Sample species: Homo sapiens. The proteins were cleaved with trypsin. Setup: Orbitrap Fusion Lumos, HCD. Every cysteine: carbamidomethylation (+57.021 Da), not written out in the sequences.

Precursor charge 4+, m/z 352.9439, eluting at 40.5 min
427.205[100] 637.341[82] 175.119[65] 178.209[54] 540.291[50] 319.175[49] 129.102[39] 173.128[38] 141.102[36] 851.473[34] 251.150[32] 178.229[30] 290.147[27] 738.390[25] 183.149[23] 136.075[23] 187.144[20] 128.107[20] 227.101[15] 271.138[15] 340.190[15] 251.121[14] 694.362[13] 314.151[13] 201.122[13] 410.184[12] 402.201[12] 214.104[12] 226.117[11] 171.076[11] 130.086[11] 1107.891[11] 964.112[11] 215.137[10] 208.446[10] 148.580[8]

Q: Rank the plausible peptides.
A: VTDK(+114.04)LTPIHDR (high, 99%)

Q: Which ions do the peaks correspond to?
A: 173.128 a2; 175.119 y1; 187.144 internal LT-CO; 201.122 b2; 214.104 y3++; 215.137 internal LT; 251.150 internal IH; 271.138 b4-NH3++; 290.147 y2; 319.175 y5++; 410.184 y3-NH3; 427.205 y3; 540.291 y4; 637.341 y5; 738.390 y6; 851.473 y7

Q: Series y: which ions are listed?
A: y1, y2, y3, y4, y5, y6 and y7.

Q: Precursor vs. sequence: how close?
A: Theory gives m/z 352.9440; the error is then -0.4 ppm.